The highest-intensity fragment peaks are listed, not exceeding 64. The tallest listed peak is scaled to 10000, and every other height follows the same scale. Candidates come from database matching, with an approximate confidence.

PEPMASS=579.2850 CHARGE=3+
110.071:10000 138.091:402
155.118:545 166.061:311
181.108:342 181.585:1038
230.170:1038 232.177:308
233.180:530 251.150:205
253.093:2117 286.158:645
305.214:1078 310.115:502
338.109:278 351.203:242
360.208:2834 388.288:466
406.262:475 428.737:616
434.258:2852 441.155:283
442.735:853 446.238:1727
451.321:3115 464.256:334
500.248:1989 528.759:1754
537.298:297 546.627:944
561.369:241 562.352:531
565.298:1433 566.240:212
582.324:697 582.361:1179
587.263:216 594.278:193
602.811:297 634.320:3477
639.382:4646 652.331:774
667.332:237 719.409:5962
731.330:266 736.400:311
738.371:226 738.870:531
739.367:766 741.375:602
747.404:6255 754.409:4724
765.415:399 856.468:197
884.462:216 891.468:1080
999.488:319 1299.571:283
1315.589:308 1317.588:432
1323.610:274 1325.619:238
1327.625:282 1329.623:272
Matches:
1. [TMTpro]-EMS[Phospho]IHDGMK[TMTpro], probability 0.99
PTMs: a TMTpro tag on the N-terminus, phosphorylation on S3 and a TMTpro tag on K9
Theoretical neutral mass: 1734.8331 Da
Precursor mass error: +0.0 ppm
Matched intensity: 69%
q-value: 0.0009
Precursor neutral mass: 1734.833 Da
Order not fixed by the main ion series: S3-I4
Fragment assignments:
110.071:10000[imm H] 138.091:402[n/a]
155.118:545[n/a] 166.061:311[n/a]
181.108:342[n/a] 181.585:1038[n/a]
230.170:1038[n/a] 232.177:308[n/a]
233.180:530[n/a] 251.150:205[int(IH)]
253.093:2117[int(HD)] 286.158:645[n/a]
305.214:1078[intact tag] 310.115:502[int(HDG)]
338.109:278[n/a] 351.203:242[n/a]
360.208:2834[n/a] 388.288:466[n/a]
406.262:475[a1] 428.737:616[n/a]
434.258:2852[b1] 441.155:283[int(HDGM)]
442.735:853[b5-98^2] 446.238:1727[y5^2]
451.321:3115[y1] 464.256:334[n/a]
500.248:1989[b6-98^2] 528.759:1754[b7-98^2]
537.298:297[a2] 546.627:944[precursor-98^3]
561.369:241[n/a] 562.352:531[n/a]
565.298:1433[b2] 566.240:212[n/a]
582.324:697[n/a] 582.361:1179[y2]
587.263:216[n/a] 594.278:193[b8-98^2]
602.811:297[y8-98^2] 634.320:3477[b3-98]
639.382:4646[y3] 652.331:774[n/a]
667.332:237[n/a] 719.409:5962[n/a]
731.330:266[n/a] 736.400:311[y4-18]
738.371:226[n/a] 738.870:531[n/a]
739.367:766[n/a] 741.375:602[n/a]
747.404:6255[b4-98] 754.409:4724[y4]
765.415:399[n/a] 856.468:197[n/a]
884.462:216[b5-98] 891.468:1080[y5]
999.488:319[b6-98] 1299.571:283[n/a]
1315.589:308[n/a] 1317.588:432[n/a]
1323.610:274[n/a] 1325.619:238[n/a]
1327.625:282[n/a] 1329.623:272[n/a]

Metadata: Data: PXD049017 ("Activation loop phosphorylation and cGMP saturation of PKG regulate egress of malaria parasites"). The sample was sourced from Plasmodium falciparum 3D7. Recorded for this sample: strain: 3D7; material: schizonts; treatment: compound 2 for 2 h then washout for 15 min; extract: phosphopeptides (SMOAC TiO2 and Fe-NTA), high pH reversed-phase fraction; tmt mix: PKG-GFP control, pkg T695A and pkg T695E lines (rapamycin treated), 3 biological x 2 technical replicates; fraction: 4. Proteins were cut into peptides with trypsin. MS instrument: Orbitrap Eclipse | fragmentation: HCD.